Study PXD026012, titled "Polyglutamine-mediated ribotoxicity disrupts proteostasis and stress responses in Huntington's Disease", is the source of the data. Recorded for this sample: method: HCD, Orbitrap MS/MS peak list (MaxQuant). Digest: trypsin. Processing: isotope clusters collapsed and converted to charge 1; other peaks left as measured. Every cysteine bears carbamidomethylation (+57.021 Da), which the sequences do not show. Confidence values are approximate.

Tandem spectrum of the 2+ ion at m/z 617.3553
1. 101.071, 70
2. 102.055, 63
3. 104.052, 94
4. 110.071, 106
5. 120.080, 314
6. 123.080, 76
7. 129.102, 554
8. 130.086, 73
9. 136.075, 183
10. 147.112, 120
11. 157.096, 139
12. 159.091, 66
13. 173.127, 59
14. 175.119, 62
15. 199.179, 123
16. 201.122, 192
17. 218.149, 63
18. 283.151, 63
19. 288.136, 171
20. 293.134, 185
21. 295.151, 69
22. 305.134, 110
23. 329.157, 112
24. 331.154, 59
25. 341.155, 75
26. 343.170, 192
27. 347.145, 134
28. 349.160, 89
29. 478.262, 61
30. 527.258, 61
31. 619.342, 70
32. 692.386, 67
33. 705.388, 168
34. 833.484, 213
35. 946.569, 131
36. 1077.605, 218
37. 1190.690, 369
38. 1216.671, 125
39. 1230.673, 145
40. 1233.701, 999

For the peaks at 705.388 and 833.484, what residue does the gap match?
Observed 128.096, residue mass 128.095, matched to lysine (K).

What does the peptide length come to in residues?
Residues: 10.

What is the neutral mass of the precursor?
A neutral mass of 1232.696 Da follows from (m/z − 1.00728) × 2.

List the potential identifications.
#1 [Carbamyl]-IMLKLNPYAK - highly likely

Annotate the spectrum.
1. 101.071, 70 ?
2. 102.055, 63 ?
3. 104.052, 94 imm M
4. 110.071, 106 ?
5. 120.080, 314 ?
6. 123.080, 76 ?
7. 129.102, 554 a1
8. 130.086, 73 y1-NH3
9. 136.075, 183 imm Y
10. 147.112, 120 y1
11. 157.096, 139 b1
12. 159.091, 66 ?
13. 173.127, 59 ?
14. 175.119, 62 ?
15. 199.179, 123 ?
16. 201.122, 192 y2-NH3
17. 218.149, 63 y2
18. 283.151, 63 ?
19. 288.136, 171 b2
20. 293.134, 185 ?
21. 295.151, 69 ?
22. 305.134, 110 ?
23. 329.157, 112 ?
24. 331.154, 59 ?
25. 341.155, 75 ?
26. 343.170, 192 ?
27. 347.145, 134 ?
28. 349.160, 89 ?
29. 478.262, 61 y4
30. 527.258, 61 ?
31. 619.342, 70 ?
32. 692.386, 67 ?
33. 705.388, 168 y6
34. 833.484, 213 y7
35. 946.569, 131 y8
36. 1077.605, 218 y9
37. 1190.690, 369 ?
38. 1216.671, 125 ?
39. 1230.673, 145 ?
40. 1233.701, 999 p

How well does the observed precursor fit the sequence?
A theoretical m/z of 617.3548 puts the error at +0.8 ppm.